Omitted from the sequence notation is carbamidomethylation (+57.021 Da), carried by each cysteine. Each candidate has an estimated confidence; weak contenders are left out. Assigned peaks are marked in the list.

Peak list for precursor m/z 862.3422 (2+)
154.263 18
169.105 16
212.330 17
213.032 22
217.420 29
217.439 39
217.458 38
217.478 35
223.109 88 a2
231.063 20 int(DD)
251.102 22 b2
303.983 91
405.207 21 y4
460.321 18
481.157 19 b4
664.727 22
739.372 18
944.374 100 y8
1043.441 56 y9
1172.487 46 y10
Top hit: SYDDAEVSCEYGSNK
Confidence: 0.90
Modifications: only the fixed ones
Formula: C70H102N18O31S
Monoisotopic mass: 1722.6679 Da
Share of listed intensity explained: 51%
Bonds covered: 6 of 14
From protein: Solute carrier family 25 member 3 (slc25a3a, Q6PC47)
Location: 41-55
Protein's organism: Danio rerio
Measured neutral mass: 1722.670 Da
Specificity: one end was not made by the enzyme
Residues the ladder does not order: S1-Y2, S8-Y11, G12-K15

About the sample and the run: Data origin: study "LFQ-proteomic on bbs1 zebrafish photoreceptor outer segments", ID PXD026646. Material from Danio rerio was analysed. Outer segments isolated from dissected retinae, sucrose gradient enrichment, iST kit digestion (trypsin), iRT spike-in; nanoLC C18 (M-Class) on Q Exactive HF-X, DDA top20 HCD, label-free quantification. Experimental condition: material: photoreceptor outer segments (retina); genotype: wild type sibling; time: adult, 5 months; extract: sucrose gradient enriched outer segments. Digestion: trypsin. Fragmentation mode: HCD.